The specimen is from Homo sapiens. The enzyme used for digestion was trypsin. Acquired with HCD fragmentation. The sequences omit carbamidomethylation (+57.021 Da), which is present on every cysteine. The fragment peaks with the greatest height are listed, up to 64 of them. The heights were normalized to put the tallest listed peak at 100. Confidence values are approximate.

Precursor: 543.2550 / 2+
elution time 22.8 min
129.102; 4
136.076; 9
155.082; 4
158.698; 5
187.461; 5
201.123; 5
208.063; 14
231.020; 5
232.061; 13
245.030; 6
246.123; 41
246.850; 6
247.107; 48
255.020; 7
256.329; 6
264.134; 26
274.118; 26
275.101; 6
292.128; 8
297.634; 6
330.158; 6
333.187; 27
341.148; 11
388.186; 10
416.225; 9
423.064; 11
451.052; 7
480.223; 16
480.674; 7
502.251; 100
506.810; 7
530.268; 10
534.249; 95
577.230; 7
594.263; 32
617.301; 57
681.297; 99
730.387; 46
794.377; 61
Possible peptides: {"QYLSNM[Oxidation]GTR": "99%"}
PTMs: oxidation on M6; Chemical formula: C44H72N14O16S; Theoretical neutral mass: 1084.4971 Da; Error: -1.6 ppm; Intensity explained: 60%; Bond coverage: 5 of 8; Species: Homo sapiens; Residues whose order the peaks leave open: Q1-Y2, G7-R9
Interpreted peaks:
- y6, 681.30
- precursor-H2O 2+, 534.25
- y7, 794.38
- y6-CH4SO, 617.30
- y5, 594.26
- y3, 333.19
- a2, 264.13
- b2-H2O, 274.12
- y4, 480.22
- y6 2+, 341.15
- y5-CH4SO, 530.27
- b3-NH3, 388.19
- imm. Y, 136.08
- y4-CH4SO, 416.23
- b2, 292.13
- y5-NH3, 577.23
- b2-NH3, 275.10
- y5 2+, 297.63
- int LS, 201.12